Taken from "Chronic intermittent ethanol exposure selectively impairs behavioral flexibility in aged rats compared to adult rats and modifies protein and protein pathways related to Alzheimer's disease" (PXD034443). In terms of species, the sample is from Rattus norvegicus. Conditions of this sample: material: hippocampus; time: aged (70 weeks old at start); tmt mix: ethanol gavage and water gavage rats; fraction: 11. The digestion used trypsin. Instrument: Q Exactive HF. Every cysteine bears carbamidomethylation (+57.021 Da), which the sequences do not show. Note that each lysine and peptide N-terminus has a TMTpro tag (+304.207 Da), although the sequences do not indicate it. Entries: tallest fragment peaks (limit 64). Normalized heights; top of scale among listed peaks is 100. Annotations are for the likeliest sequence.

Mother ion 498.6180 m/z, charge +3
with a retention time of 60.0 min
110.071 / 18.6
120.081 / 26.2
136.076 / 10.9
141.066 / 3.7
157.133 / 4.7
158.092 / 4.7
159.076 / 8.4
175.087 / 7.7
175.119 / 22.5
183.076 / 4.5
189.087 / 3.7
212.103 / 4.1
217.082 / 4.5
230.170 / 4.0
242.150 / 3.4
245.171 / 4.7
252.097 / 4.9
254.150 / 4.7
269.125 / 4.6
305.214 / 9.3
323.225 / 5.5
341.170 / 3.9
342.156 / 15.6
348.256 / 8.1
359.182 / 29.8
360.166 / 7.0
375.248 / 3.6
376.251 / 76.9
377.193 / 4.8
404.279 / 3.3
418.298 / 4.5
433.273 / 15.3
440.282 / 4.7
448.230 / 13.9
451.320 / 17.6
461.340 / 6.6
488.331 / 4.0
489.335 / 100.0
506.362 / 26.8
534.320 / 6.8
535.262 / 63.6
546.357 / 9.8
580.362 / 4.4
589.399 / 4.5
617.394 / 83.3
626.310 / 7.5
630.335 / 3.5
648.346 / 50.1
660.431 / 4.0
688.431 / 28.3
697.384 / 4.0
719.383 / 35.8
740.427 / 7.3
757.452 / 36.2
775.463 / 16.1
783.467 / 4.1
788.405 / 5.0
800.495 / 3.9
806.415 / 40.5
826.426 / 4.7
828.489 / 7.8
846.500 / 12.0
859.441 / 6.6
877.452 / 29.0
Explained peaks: [(175.119, "y1"), (377.193, "y2"), (448.230, "y3"), (535.262, "y4"), (648.346, "y5"), (719.383, "y6"), (806.415, "y7"), (877.452, "y8"), (376.251, "b1"), (489.335, "b2"), (617.394, "b3"), (688.431, "b4"), (775.463, "b5"), (846.500, "b6"), (158.092, "y1-NH3"), (359.182, "y2-H2O"), (360.166, "y2-NH3"), (630.335, "y5-H2O"), (788.405, "y7-H2O"), (859.441, "y8-H2O"), (757.452, "b5-H2O"), (828.489, "b6-H2O"), (348.256, "a1"), (461.340, "a2"), (589.399, "a3"), (660.431, "a4"), (141.066, "internal AS-H2O"), (159.076, "internal AS"), (242.150, "internal LQ"), (305.214, "cleaved tag")]
Best hit: ALQASALSAW[Oxidation]R
Probability: 0.90
Other contenders: none in contention
Mods: oxidation on W10; Molecular formula: C60[13C]7H109N17[15N]2O19; Calculated monoisotopic mass: 1492.8323 Da; Precursor error: -0.1 ppm; Explained intensity: 73%; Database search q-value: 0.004; Stretches of unproven order: none